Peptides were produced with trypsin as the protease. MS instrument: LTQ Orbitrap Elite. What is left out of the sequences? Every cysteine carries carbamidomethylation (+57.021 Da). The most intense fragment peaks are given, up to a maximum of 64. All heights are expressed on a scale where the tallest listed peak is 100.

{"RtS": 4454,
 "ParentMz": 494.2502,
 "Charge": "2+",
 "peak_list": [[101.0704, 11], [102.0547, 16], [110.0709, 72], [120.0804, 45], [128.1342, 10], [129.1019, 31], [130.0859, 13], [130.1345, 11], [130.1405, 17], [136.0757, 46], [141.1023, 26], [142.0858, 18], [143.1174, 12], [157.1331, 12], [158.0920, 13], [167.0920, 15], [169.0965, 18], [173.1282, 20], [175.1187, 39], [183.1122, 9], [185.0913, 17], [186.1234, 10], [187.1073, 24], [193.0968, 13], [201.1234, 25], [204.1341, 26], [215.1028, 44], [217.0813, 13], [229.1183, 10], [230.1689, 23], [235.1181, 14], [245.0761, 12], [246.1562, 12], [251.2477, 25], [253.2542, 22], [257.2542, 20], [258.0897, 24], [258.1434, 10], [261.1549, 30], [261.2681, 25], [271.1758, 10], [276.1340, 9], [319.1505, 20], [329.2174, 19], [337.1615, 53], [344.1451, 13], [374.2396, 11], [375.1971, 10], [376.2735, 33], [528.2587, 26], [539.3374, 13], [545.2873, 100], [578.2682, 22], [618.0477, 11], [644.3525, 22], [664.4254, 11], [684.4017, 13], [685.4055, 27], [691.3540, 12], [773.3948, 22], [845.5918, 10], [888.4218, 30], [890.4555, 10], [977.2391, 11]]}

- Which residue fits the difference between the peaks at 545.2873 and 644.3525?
  The spacing of 99.0652 matches valine (V), whose residue mass is 99.0684.

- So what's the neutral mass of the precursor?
  A neutral mass of 986.486 Da follows from (m/z − 1.00728) × 2.

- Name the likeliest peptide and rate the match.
  1. VDEVPCIR (98%)

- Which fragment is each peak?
  102.0547 → immonium E
158.0920 → y1-NH3
175.1187 → y1
187.1073 → a2
215.1028 → b2
271.1758 → y2-NH3
344.1451 → b3
528.2587 → y4-NH3
545.2873 → y4
644.3525 → y5
773.3948 → y6
888.4218 → y7

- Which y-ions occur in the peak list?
  y1, y4, y5, y6 and y7.

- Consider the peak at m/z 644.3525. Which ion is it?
  m/z 644.3525 represents y5, namely the last 5 residues (VPCIR), charge 1+.